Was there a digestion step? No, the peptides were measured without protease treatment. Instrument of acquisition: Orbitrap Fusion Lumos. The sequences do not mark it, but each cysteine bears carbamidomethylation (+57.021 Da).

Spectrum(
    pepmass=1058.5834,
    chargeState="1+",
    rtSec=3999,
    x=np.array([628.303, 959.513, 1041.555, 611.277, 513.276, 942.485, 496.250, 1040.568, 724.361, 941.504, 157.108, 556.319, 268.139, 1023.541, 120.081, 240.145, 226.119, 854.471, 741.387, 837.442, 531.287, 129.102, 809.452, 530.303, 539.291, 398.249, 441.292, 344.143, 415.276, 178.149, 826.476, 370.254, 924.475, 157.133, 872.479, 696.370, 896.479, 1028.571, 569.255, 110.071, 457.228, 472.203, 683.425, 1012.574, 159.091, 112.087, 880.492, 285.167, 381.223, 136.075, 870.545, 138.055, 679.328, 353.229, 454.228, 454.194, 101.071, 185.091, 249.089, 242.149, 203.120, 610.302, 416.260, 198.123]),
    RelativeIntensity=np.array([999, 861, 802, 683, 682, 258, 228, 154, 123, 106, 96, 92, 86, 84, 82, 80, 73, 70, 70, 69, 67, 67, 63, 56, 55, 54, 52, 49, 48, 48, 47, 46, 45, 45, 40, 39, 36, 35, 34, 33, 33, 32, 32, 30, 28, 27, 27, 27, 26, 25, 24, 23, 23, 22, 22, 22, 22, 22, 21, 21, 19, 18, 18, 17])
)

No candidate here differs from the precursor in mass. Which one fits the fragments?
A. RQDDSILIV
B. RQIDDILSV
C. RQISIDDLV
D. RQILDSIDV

B
Matched b and y ions by option: 2 for A, 7 for B, 3 for C and 4 for D.

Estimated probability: 99%
Peak identities:
101.071  imm Q
112.087  imm R-NH3
242.149  internal QI
285.167  b2
344.143  internal IDD
370.254  a3
398.249  b3
457.228  internal IDDI
472.203  internal QIDD
496.250  b4-NH3
513.276  b4
611.277  b5-NH3
628.303  b5
724.361  b6-NH3
741.387  b6
826.476  a7
837.442  b7-NH3
854.471  b7
924.475  b8-NH3
941.504  b8
1040.568  precursor-H2O
1041.555  precursor-NH3